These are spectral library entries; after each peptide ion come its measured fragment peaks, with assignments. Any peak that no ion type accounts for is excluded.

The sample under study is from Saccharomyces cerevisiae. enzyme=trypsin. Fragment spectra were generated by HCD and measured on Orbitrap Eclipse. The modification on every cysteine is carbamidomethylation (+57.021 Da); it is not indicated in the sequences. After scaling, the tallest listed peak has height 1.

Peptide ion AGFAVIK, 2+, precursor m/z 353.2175
171.112  0.15 = int(AV), 177.101  0.28 = int(GF-28), 191.117  0.15 = int(FA-28), 205.096  0.25 = int(GF),
219.112  0.38 = int(FA), 242.184  0.08 = y2-18, 260.196  0.89 = y2, 276.133  1.00 = b3,
318.181  0.34 = int(FAV), 359.264  0.33 = y3, 375.202  0.37 = int(GFAV), 430.301  0.84 = y4,
577.371  0.30 = y5, 634.391  0.69 = y6
ID confidence: almost certain

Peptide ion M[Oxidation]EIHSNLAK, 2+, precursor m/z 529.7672
218.149  0.29 = y2, 249.089  0.22 = a2, 259.074  0.13 = b2-18, 277.084  0.36 = b2,
335.187  0.13 = y6^2, 364.654  0.09 = b6^2, 390.168  0.34 = b3, 391.728  0.23 = y7^2,
421.195  0.08 = b7^2, 445.276  0.11 = y4, 452.221  0.08 = int(IHSN), 497.768  0.97 = prec-64^2,
520.760  0.17 = prec-18^2, 527.226  0.16 = b4, 532.308  0.46 = y5, 651.356  0.08 = y6-18,
669.365  1.00 = y6, 728.301  0.29 = b6, 777.387  0.12 = b7-64, 782.449  0.51 = y7,
841.385  0.34 = b7, 848.422  0.11 = b8-64, 911.492  0.16 = y8, 912.427  0.30 = b8
ID confidence: almost certain

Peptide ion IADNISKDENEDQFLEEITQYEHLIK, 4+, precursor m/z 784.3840
157.133  0.44 = a2, 185.127  0.33 = b2, 187.143  0.29 = y3^2, 215.138  0.29 = int(IT),
230.076  0.19 = int(DN), 300.155  0.12 = b3, 414.198  0.18 = b4, 510.339  0.22 = y4,
639.380  0.15 = y5, 701.863  0.15 = y11^2, 702.363  0.16 = y11^2 13C, 758.404  0.22 = y12^2,
802.443  0.32 = y6, 831.940  0.18 = y13^2, 832.439  0.25 = y13^2 13C, 887.456  0.13 = y14-17^2,
930.497  0.28 = y7, 953.477  0.16 = y15^2, 968.472  0.12 = b9-18, 984.138  0.14 = y24^3,
984.469  0.36 = y24^3 13C, 1007.816  0.23 = y25^3, 1031.550  1.00 = y8, 1144.629  0.30 = y9,
1256.629  0.12 = y10-17, 1273.679  0.31 = y10, 1402.714  0.43 = y11, 1515.795  0.15 = y12
ID confidence: almost certain

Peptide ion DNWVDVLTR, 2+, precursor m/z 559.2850
159.091  0.48 = imm W, 175.118  0.09 = y1, 230.077  0.26 = b2, 389.251  0.13 = y3,
416.156  0.17 = b3, 488.318  0.31 = y4, 603.345  1.00 = y5, 702.413  0.83 = y6,
888.499  0.47 = y7
ID confidence: almost certain